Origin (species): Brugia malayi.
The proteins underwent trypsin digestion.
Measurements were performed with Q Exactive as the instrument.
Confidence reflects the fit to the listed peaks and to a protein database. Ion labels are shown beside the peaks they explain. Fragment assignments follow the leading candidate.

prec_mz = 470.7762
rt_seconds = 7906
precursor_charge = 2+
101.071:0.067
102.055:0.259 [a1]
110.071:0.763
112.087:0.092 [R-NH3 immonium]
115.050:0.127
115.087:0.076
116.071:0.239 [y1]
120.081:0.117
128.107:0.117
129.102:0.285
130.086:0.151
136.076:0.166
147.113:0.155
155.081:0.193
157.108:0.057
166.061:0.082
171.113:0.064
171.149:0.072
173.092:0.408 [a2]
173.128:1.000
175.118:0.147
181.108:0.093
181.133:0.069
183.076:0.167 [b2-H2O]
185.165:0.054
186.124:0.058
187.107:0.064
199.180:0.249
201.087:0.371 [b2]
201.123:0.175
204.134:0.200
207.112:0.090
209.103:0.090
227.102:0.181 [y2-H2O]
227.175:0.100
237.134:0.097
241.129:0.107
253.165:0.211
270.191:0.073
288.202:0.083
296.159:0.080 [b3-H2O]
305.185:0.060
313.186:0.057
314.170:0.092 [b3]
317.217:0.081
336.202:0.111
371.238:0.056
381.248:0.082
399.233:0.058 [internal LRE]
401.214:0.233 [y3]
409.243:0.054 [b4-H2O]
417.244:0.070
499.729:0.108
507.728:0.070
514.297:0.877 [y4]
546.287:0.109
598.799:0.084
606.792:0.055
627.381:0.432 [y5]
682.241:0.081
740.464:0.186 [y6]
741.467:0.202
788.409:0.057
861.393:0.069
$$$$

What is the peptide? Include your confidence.
* EALILREP | 99%

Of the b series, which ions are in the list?
b2 and b3.

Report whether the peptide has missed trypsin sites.
1 found, after R6.

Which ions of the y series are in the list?
y1, y3, y4, y5 and y6.

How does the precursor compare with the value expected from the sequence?
The computed m/z is 470.7767; the error is therefore -1.2 ppm.